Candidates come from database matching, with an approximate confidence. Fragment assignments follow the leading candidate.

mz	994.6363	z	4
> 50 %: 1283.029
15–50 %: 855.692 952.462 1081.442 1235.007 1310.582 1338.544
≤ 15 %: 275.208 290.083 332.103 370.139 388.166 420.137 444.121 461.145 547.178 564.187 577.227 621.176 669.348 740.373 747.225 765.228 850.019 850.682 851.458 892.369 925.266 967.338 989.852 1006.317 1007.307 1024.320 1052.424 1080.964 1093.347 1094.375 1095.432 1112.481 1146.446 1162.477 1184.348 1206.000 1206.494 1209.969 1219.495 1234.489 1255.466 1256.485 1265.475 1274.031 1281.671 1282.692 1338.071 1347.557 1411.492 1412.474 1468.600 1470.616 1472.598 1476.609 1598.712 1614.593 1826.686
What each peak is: 275.208 (y2), 290.083 (int. C[Carbamidomethyl]E), 332.103 (b3), 388.166 (int. C[Carbamidomethyl]VQ), 420.137 (int. C[Carbamidomethyl]VC[Carbamidomethyl]), 444.121 (b4-NH3), 461.145 (b4), 577.227 (int. PGSYGD), 621.176 (b5), 669.348 (y5), 740.373 (y6), 747.225 (b7-H2O), 765.228 (b7), 855.692 (y22^3), 925.266 (b8), 952.462 (y8), 1006.317 (b9-H2O), 1007.307 (b9-NH3), 1024.320 (b9), 1052.424 (y17^2), 1080.964 (y18^2), 1112.481 (y9), 1162.477 (y19^2), 1184.348 (b10), 1206.000 (y20^2), 1206.494 (y20^2 isotope), 1234.489 (y21^2), 1274.031 (y22-H2O^2), 1283.029 (y22^2), 1310.582 (y11), 1338.071 (y23-H2O^2), 1338.544 (y23-NH3^2), 1411.492 (b12), 1470.616 (y12), 1476.609 (y25^2), 1598.712 (y13)
Interpretation: GNC[Carbamidomethyl]EC[Carbamidomethyl]GSC[Carbamidomethyl]VC[Carbamidomethyl]VQPGSYGDTC[Carbamidomethyl]EKC[Carbamidomethyl]PTC[Carbamidomethyl]PDAC[Carbamidomethyl]SFKK (high, 99%)
Error: -1.6 ppm | Share of listed intensity explained: 72% | Backbone bonds with an ion: 21 of 33 | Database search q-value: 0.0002

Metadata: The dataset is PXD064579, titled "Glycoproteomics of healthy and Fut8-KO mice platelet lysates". The sample material stems from Mus musculus. The study checks by N-glycoproteomics whether knocking out Fut8, the enzyme that adds core fucose, removes core fucosylation from mouse platelet proteins. Platelet lysates from healthy wild-type mice (n = 3) and Fut8 knockout mice (n = 3) were compared. The sample: material: platelet lysate; extract: HILIC glycopeptide enrichment of tryptic peptides. Enzymatic digestion was performed using trypsin. Spectra were acquired by HCD fragmentation; the instrument was Orbitrap Exploris 480.